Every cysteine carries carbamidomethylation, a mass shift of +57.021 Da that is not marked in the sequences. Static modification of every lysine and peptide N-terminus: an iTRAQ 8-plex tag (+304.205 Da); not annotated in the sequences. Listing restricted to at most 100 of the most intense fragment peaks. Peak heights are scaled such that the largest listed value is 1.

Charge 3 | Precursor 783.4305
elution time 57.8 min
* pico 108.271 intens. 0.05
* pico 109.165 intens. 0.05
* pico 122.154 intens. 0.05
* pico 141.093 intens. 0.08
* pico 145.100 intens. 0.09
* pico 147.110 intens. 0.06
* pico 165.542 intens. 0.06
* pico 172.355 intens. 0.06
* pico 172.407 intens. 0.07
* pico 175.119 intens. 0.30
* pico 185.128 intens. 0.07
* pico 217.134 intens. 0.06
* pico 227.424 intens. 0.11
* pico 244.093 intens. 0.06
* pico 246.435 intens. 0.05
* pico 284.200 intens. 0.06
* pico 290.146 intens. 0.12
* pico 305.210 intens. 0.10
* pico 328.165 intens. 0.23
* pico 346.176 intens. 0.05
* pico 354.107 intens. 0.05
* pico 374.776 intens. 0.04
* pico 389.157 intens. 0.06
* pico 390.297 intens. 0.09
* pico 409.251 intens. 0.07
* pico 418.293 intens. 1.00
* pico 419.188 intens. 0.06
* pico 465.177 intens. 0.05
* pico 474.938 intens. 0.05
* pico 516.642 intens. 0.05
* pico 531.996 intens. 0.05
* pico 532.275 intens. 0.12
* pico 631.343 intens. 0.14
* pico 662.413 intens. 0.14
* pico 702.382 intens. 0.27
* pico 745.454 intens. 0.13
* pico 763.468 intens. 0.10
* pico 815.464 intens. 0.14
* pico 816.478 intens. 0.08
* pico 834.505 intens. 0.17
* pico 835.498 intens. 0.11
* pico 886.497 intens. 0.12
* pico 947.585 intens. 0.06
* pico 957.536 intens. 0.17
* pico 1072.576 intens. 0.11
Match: LPFTALGSGQDAAIAVLEDR
Chance of being right: 99%
Chemical formula: C97[13C]7H170N27[15N]O33; Calculated monoisotopic mass: 2347.2690 Da; Matched intensity: 72%; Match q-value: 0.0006; Precursor neutral mass: 2347.270 Da; Order taken from the database: P2-F3, G7-Q10
Ions assigned:
175.119 y1
185.128 int AL
244.093 int QD
284.200 int IAV
290.146 y2
328.165 int PFT-H2O
346.176 int PFT
390.297 a1
418.293 b1
419.188 y3
532.275 y4
631.343 y5
662.413 b3
702.382 y6
745.454 b4-H2O
763.468 b4
815.464 y7
834.505 b5
886.497 y8
947.585 b6
957.536 y9
1072.576 y10

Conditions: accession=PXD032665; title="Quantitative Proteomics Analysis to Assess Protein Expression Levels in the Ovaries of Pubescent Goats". Sample species: Capra hircus. The sample: strain: Anhui white goat; material: ovary; itraq mix: prepubertal and pubertal ovaries. The proteins had been digested by trypsin. Run on Q Exactive HF.